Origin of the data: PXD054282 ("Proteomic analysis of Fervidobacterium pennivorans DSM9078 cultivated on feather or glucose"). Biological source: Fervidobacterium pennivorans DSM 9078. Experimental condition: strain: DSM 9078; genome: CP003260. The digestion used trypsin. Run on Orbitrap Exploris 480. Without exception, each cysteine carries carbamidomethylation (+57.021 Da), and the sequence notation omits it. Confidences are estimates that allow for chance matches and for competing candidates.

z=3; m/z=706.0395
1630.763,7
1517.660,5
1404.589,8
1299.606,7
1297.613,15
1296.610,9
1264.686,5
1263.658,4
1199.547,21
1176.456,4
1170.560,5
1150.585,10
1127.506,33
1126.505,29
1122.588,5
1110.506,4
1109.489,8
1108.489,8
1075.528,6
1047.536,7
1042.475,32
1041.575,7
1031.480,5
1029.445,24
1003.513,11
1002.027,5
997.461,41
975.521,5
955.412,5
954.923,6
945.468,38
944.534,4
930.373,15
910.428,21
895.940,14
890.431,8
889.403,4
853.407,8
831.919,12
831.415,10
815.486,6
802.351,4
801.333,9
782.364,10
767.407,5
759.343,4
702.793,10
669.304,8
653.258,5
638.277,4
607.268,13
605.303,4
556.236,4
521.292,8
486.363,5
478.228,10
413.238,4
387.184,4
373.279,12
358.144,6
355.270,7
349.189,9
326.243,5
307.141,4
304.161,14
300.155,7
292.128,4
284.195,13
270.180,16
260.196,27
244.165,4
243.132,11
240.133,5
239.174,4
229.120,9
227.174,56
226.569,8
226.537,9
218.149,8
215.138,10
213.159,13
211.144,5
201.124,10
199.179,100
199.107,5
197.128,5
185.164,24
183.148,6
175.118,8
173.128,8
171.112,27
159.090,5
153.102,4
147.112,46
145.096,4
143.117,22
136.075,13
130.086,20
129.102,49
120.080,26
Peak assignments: no ion series assigned
Best match: unassigned
Observed mass: 2115.097 Da